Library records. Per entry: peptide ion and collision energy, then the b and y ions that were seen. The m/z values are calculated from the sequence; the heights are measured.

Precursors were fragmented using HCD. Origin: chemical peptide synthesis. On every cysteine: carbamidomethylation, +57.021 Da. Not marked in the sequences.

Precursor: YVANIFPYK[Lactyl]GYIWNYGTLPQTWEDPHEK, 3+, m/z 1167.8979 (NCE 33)
510.27 ... 100 "y4"
1266.57 ... 72 "y10"
263.14 ... 34 "b2"
1168.60 ... 22 "b9"
448.22 ... 19 "b4"
561.30 ... 19 "b5"
940.42 ... 16 "y7"
1041.46 ... 15 "y8"
413.21 ... 15 "y3"
1537.73 ... 14 "y13"
334.18 ... 12 "b3"
625.29 ... 12 "y5"
276.16 ... 11 "y2"
1379.66 ... 10 "y11"
708.37 ... 8 "b6"
754.34 ... 7 "y6"
147.11 ... 7 "y1"
1388.69 ... 5 "b11"
313.15 ... 4 "y5 2+"
633.79 ... 4 "y10 2+"

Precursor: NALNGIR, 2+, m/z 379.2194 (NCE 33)
459.27 ... 100 "y4"
572.35 ... 58 "y5"
175.12 ... 55 "y1"
186.09 ... 46 "b2"
643.39 ... 38 "y6"
345.22 ... 26 "y3"
299.17 ... 17 "b3"
470.24 ... 6 "b5"
583.32 ... 4 "b6"
288.20 ... 2 "y2"

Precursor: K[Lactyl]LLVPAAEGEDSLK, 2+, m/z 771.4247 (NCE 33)
1016.49 ... 100 "y10"
427.29 ... 65 "b3"
314.21 ... 41 "b2"
1115.56 ... 16 "y11"
1228.64 ... 14 "y12"
648.32 ... 9 "y6"
848.40 ... 7 "y8"
147.11 ... 5 "y1"
777.36 ... 4 "y7"
526.36 ... 4 "b4"
508.75 ... 4 "y10 2+"
919.44 ... 4 "y9"
347.23 ... 4 "y3"
462.26 ... 3 "y4"
260.20 ... 2 "y2"
1341.73 ... 2 "y13"
591.30 ... 1 "y5"

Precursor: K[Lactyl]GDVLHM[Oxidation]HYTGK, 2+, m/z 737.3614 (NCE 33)
373.17 ... 100 "b3"
305.18 ... 70 "y3"
468.25 ... 38 "y4"
889.40 ... 33 "y7"
722.38 ... 31 "b6"
605.30 ... 27 "y5"
1002.48 ... 27 "y8"
752.34 ... 26 "y6"
204.13 ... 25 "y2"
472.24 ... 25 "b4"
258.14 ... 24 "b2"
147.11 ... 23 "y1"

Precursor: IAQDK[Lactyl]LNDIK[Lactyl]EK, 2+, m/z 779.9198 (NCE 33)
818.43 ... 100 "y6"
931.51 ... 84 "y7"
1246.65 ... 75 "y9"
476.27 ... 67 "y3"
1131.63 ... 44 "y8"
589.36 ... 39 "y4"
704.38 ... 31 "y5"
276.16 ... 25 "y2"
147.11 ... 24 "y1"
185.13 ... 22 "b2"
313.19 ... 14 "b3"
1445.75 ... 13 "y11"
428.21 ... 12 "b4"
1374.71 ... 11 "y10"
628.33 ... 11 "b5"
687.86 ... 6 "y10 2+"
741.41 ... 4 "b6"
970.48 ... 4 "b8"
566.32 ... 4 "y8 2+"

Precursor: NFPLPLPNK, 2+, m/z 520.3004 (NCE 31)
147.11 ... 100 "y1"
568.35 ... 88 "y5"
358.21 ... 82 "y3"
778.48 ... 73 "y7"
262.12 ... 27 "b2"
681.43 ... 8 "y6"
389.74 ... 7 "y7 2+"
261.16 ... 7 "y2"
359.17 ... 6 "b3"
284.68 ... 6 "y5 2+"
472.26 ... 5 "b4"
471.29 ... 2 "y4"
463.28 ... 1 "y8 2+"
569.31 ... 1 "b5"

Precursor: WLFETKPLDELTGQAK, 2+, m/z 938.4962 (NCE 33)
1071.57 ... 100 "y10"
300.17 ... 40 "b2"
1300.71 ... 18 "y12"
1199.66 ... 17 "y11"
504.28 ... 14 "y5"
1576.82 ... 14 "y14"
788.91 ... 13 "y14 2+"
746.40 ... 13 "y7"
218.15 ... 12 "y2"
447.24 ... 12 "b3"
403.23 ... 12 "y4"
1429.75 ... 10 "y13"
861.43 ... 7 "y8"
617.36 ... 6 "y6"
147.11 ... 6 "y1"
576.28 ... 5 "b4"
974.52 ... 5 "y9"
845.46 ... 4 "y15 2+"
600.34 ... 4 "y11 2+"
677.33 ... 3 "b5"
536.29 ... 3 "y10 2+"
1130.59 ... 3 "b9"
650.86 ... 3 "y12 2+"
805.42 ... 2 "b6"
1259.63 ... 2 "b10"
715.38 ... 2 "y13 2+"
346.21 ... 2 "y3"
1372.71 ... 2 "b11"
1530.78 ... 1 "b13"
1473.76 ... 1 "b12"
902.48 ... 1 "b7"
1658.84 ... 1 "b14"

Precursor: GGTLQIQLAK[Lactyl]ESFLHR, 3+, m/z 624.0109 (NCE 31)
175.12 ... 100 "y1"
1059.56 ... 68 "y8"
659.36 ... 49 "y5"
312.18 ... 44 "y2"
788.40 ... 42 "y6"
425.26 ... 34 "y3"
216.10 ... 33 "b3"
530.28 ... 29 "y8 2+"
988.52 ... 26 "y7"
572.33 ... 25 "y4"
329.18 ... 19 "b4"
771.43 ... 15 "y12 2+"
1172.64 ... 15 "y9"
723.39 ... 13 "b13 2+"
707.40 ... 11 "y11 2+"
650.85 ... 11 "y10 2+"
541.81 ... 9 "b10 2+"
115.05 ... 8 "b2"
827.97 ... 5 "y13 2+"
586.82 ... 4 "y9 2+"
394.71 ... 4 "y6 2+"
494.76 ... 4 "y7 2+"
570.32 ... 1 "b6"

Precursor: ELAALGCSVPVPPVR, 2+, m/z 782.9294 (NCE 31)
664.41 ... 100 "y6"
1067.57 ... 74 "y10"
468.29 ... 73 "y4"
175.12 ... 45 "y1"
243.13 ... 45 "b2"
385.21 ... 37 "b4"
314.17 ... 30 "b3"
1180.65 ... 26 "y11"
1010.55 ... 21 "y9"
850.51 ... 21 "y8"
1251.69 ... 14 "y12"
763.48 ... 11 "y7"
555.31 ... 10 "b6"
371.24 ... 8 "y3"
1322.72 ... 7 "y13"
715.34 ... 3 "b7"
382.24 ... 3 "y7 2+"
718.41 ... 2 "y14 2+"
1097.57 ... 1 "b11"
802.38 ... 1 "b8"

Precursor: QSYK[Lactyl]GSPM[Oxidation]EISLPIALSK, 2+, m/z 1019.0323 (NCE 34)
628.40 ... 100 "y6"
1314.73 ... 36 "y12"
418.27 ... 32 "y4"
828.52 ... 30 "y8"
147.11 ... 26 "y1"
347.23 ... 24 "y3"
379.16 ... 24 "b3"
216.10 ... 22 "b2"
657.87 ... 19 "y12 2+"
234.14 ... 17 "y2"
1458.79 ... 16 "y14"
941.60 ... 11 "y9"
705.33 ... 11 "b12 2+"
741.49 ... 10 "y7"
1070.65 ... 9 "y10"
1690.84 ... 7 "b15"
723.33 ... 6 "b6"

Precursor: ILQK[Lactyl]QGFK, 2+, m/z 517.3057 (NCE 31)
807.44 ... 100 "y6"
920.52 ... 63 "y7"
679.38 ... 52 "y5"
227.18 ... 43 "b2"
351.20 ... 29 "y3"
479.26 ... 28 "y4"
147.11 ... 25 "y1"
460.76 ... 24 "y7 2+"
404.22 ... 16 "y6 2+"
294.18 ... 11 "y2"
355.23 ... 7 "b3"
240.13 ... 5 "y4 2+"
555.35 ... 4 "b4"
340.19 ... 1 "y5 2+"
683.41 ... 1 "b5"
444.25 ... 1 "b7 2+"
740.43 ... 1 "b6"